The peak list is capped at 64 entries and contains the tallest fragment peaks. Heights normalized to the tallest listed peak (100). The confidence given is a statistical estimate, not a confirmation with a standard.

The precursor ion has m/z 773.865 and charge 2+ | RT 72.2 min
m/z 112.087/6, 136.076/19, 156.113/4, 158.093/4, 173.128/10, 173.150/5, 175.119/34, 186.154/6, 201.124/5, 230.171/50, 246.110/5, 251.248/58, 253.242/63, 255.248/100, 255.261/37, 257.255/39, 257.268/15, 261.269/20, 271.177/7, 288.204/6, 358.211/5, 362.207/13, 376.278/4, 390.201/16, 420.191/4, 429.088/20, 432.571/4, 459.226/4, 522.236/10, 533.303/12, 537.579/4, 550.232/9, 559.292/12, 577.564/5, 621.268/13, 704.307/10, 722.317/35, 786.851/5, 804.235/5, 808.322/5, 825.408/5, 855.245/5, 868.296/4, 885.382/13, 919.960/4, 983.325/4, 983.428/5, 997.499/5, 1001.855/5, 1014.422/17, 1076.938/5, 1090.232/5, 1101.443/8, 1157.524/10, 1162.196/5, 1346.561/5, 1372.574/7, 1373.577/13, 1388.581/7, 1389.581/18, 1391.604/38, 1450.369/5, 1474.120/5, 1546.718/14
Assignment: [+229.1629]-C[+57.0215]C[+57.0215]ATYESASLR
Reliability: almost certain
Mods: a TMT 6/10/11-plex tag on the N-terminus, carbamidomethylation on C1 and carbamidomethylation on C2
Theoretical neutral mass: 1545.7119 Da
Intensity explained: 36%
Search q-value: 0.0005
Observed mass: 1545.715 Da
Order taken from the database: A8-S9
Labelled peaks: 112.087 -> imm R-NH3; 136.076 -> imm Y; 158.093 -> y1-NH3; 175.119 -> y1; 230.171 -> tag ion; 246.110 -> int. SAS; 271.177 -> y2-NH3; 288.204 -> y2; 358.211 -> y3-NH3; 362.207 -> a1; 390.201 -> b1; 522.236 -> a2; 533.303 -> y5; 550.232 -> b2; 621.268 -> b3; 704.307 -> b4-H2O; 722.317 -> b4; 825.408 -> y7; 885.382 -> b5; 997.499 -> y9; 1014.422 -> b6; 1101.443 -> b7; 1157.524 -> y10; 1546.718 -> p

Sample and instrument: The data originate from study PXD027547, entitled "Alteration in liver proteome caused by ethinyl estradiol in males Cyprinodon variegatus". Species: Cyprinodon variegatus. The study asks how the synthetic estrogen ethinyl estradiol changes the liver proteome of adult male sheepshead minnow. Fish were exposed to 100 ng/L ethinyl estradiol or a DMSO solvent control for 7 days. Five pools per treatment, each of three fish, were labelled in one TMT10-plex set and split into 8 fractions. Recorded for this sample: run type: fraction series; material: liver; sex: male; TMT mix: 5 ethinyl estradiol 100 ng/L pools and 5 solvent control (DMSO) pools; time: 7 days exposure. The digestion used trypsin. MS used: LTQ Orbitrap Elite.